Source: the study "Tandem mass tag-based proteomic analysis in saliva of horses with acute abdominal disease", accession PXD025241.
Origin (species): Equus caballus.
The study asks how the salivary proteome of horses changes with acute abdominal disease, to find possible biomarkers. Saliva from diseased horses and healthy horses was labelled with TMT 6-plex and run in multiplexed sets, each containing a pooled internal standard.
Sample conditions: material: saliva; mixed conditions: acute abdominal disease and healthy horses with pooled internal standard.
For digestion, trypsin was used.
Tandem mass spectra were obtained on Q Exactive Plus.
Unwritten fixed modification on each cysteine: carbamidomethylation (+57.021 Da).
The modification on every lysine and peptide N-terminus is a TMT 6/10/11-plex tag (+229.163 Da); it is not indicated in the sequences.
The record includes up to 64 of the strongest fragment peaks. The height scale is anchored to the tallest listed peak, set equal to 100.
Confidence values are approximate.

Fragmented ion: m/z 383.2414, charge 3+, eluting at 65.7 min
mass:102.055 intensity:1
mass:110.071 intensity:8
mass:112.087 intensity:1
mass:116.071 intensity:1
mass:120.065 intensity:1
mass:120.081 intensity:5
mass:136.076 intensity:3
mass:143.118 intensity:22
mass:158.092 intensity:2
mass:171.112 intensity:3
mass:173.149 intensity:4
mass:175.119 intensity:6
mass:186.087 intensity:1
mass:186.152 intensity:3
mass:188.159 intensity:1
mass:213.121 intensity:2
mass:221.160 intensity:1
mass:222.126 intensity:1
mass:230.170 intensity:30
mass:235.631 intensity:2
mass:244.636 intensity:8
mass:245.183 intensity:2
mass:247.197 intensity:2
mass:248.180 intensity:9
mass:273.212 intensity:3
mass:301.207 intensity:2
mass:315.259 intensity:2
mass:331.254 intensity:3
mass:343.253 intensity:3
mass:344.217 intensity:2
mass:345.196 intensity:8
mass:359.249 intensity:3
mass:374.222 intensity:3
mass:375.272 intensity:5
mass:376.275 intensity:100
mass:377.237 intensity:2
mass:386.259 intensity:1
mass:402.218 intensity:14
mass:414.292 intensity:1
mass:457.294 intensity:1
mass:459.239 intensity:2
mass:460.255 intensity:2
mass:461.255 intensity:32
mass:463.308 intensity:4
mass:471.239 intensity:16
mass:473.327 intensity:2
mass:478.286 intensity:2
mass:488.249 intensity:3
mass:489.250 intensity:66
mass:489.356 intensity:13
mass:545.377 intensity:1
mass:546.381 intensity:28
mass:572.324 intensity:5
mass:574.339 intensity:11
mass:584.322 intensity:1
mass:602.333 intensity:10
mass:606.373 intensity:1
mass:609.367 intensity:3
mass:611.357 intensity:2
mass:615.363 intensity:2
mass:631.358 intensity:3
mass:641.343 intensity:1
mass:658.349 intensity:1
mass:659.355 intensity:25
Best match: DGSLGLK
Est. probability: 99%
Other possibilities: n/a
Theoretical neutral mass: 1146.7014 Da; Mass error: +0.8 ppm; Bonds covered: 6 of 6; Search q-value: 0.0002; Measured neutral mass: 1146.702 Da; Peptide ends: one end was not made by the enzyme; Order not shown by the fragments: none
Annotated peaks: 376.275 y1, 489.356 y2, 245.183 y2^2+, 546.381 y3, 345.196 b1, 402.218 b2, 489.250 b3, 602.333 b4, 659.355 b5, 359.249 y1-NH3, 471.239 b3-H2O, 584.322 b4-H2O, 641.343 b5-H2O, 374.222 a2, 461.255 a3, 574.339 a4, 631.358 a5, 377.237 parent-H2O^3+, 143.118 internal LG-CO, 171.112 internal LG, 230.170 cleaved tag